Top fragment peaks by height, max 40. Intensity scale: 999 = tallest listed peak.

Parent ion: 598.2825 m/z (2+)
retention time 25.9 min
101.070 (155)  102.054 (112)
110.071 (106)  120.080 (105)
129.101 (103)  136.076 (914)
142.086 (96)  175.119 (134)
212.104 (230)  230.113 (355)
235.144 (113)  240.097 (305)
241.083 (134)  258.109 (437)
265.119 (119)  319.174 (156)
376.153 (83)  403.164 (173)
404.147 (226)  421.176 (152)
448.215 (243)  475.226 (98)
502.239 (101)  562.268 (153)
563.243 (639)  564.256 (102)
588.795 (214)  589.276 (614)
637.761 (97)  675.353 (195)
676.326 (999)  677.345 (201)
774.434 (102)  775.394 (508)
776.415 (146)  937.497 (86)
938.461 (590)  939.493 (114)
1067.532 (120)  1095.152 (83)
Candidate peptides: {"QEYVLN[Deamidated]ESGR": 0.99}
Monoisotopic mass: 1194.5517 Da; Precursor error: -1.0 ppm; Intensity explained: 71%; Bond coverage: 7 of 9; Taxon: Homo sapiens; Neutral mass: 1194.550 Da
Annotation: y1 at 175.119, y3 at 319.174, y4 at 448.215, y5 at 563.243, y6 at 676.326, y7 at 775.394, y8 at 938.461, b2 at 258.109, b3 at 421.176, b2-H2O at 240.097, b2-NH3 at 241.083, b3-H2O at 403.164, b3-NH3 at 404.147, a1 at 101.070, a2 at 230.113, precursor-H2O++ at 589.276, immonium E at 102.054, immonium Y at 136.076

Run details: The sample was sourced from Homo sapiens. Digested with trypsin. Dissociation method: HCD.